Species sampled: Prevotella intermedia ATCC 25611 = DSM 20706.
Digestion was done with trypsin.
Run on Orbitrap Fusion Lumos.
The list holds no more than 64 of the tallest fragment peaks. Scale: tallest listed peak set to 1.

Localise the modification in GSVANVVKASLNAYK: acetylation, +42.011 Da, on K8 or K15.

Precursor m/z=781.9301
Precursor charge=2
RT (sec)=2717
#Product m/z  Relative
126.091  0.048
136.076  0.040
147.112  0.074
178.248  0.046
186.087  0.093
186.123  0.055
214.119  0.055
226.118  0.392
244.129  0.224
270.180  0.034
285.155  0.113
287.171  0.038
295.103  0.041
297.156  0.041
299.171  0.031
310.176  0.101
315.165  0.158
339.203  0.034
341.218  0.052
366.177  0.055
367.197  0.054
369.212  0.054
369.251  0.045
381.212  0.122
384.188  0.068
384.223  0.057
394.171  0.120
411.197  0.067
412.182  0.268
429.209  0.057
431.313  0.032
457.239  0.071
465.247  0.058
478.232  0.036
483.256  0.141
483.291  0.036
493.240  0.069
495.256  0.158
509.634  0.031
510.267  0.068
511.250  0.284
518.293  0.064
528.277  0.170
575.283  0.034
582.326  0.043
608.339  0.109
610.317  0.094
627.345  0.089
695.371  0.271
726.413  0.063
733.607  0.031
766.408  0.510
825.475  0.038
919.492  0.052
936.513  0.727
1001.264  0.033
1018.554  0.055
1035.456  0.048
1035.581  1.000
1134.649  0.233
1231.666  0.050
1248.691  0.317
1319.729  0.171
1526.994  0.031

The modification lies on K8, hence GSVANVVK(ac)ASLNAYK. A fit to y4 at 495.256, y6 at 695.371 and y7 at 766.408 is obtained with K8 and not with K15.

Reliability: 0.90
Peaks accounted for:
- 1035.58: y9
- 936.51: y8
- 766.41: y7
- 226.12: b3-H2O
- 1248.69: y11
- 511.25: b6-NH3
- 695.37: y6
- 412.18: b5-NH3
- 1134.65: y10
- 244.13: b3
- 1319.73: y12
- 528.28: b6
- 315.17: b4
- 495.26: y4
- 381.21: y3
- 285.16: VAN internal
- 608.34: y5
- 310.18: y2
- 610.32: b7-NH3
- 186.09: AN internal
- 627.35: b7
- 147.11: y1
- 510.27: b6-H2O
- 411.20: b5-H2O
- 518.29: y9 2+
- 384.22: VANV internal
- 429.21: b5
- 1018.55: y9-NH3
- 186.12: NV-CO internal
- 214.12: NV internal
- 919.49: y8-NH3
- 341.22: VK(ac)A internal
- 1231.67: y11-NH3
- 126.09: imm. K(ac)-NH3
- 369.25: VVK(ac) internal
- 297.16: b4-H2O
- 136.08: imm. Y
- 287.17: a4
- 483.29: NVVK(ac) internal
- 478.23: y4-NH3
- 270.18: VK(ac) internal
- 299.17: LNA internal